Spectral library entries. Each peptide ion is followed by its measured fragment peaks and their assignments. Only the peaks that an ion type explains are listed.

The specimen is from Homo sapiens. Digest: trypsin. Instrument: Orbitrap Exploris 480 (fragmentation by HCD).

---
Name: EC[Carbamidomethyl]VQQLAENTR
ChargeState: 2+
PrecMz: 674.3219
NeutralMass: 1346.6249
moz: [175.120, 272.070, 290.081, 371.140, 390.212, 519.254, 590.291, 703.374, 814.409, 831.432, 942.467, 959.491, 1058.561]
ab: [27, 51, 48, 34, 20, 30, 100, 74, 21, 76, 28, 89, 45]
assignment: ["y(1)", "b(2)-H2O", "b(2)", "b(3)-H2O", "y(3)", "y(4)", "y(5)", "y(6)", "y(7)-NH3", "y(7)", "y(8)-NH3", "y(8)", "y(9)"]
Match confidence: 99%